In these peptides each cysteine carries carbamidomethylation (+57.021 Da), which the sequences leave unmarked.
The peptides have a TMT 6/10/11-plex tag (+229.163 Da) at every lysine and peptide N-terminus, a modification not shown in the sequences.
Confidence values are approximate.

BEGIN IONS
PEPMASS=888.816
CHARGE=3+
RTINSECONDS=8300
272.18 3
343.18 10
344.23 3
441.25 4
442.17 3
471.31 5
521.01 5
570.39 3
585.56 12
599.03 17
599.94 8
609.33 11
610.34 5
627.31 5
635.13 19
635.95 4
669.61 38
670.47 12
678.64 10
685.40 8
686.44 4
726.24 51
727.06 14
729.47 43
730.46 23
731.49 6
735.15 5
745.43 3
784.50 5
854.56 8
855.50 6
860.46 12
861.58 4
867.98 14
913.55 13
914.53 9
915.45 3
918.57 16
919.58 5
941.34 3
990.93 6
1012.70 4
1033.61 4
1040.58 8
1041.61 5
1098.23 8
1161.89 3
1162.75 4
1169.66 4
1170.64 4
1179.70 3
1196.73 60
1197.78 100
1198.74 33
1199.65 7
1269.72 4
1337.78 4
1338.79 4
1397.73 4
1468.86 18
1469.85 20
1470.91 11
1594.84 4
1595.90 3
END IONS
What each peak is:
272.18: y2 +PR
343.18: y3 +A
471.31: y4 +Q
570.39: y5 +V
685.40: y6 +D
784.50: y7 +V
913.55: y8 +E
1196.73: y11 +PSV
599.03: y11²⁺
729.47: b5
1040.58: b8 +PDV
1169.66: b9 +E
585.56: b9²⁺
635.13: b10²⁺ +V
678.64: b11²⁺ +S
1468.86: b12 +L
735.15: b12²⁺
1161.89: b20²⁺
1179.70: y11-NH3
1337.78: b11-H2O
669.61: b11-H2O²⁺
726.24: b12-H2O²⁺
867.98: b15-H2O²⁺ or b15-NH3²⁺
686.44: y6+i
730.46: b5+i
914.53: y8+i
1041.61: b8+i
1338.79: b11-H2O+i
1469.85: b12+i
Candidates: {"AEVTVPDVEVSLPSVEVDVQAPR": "99%"}
Chemical formula: C114[13C]4H195N28[15N]O40
Monoisotopic mass: 2663.4221 Da
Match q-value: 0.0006
Protein's organism: Homo sapiens
Order not fixed by the main ion series: A1-V5, P6-V8, P13-V15, P22-R23

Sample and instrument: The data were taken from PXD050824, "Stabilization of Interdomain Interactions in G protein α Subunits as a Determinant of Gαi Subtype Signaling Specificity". Source species: Homo sapiens. On-bead tryptic digestion of proximity-labeled proteins, TMT 11-plex labeling, high-pH reversed-phase fractionation into eight fractions; nanoLC C18 50 cm, Orbitrap Fusion with multinotch SPS-MS3 quantitation. Proteins were cut into peptides with trypsin. The fragmentation method was CID, and the measurements were made on Orbitrap Fusion. Expect fragment mass errors of up to 0.5 m/z.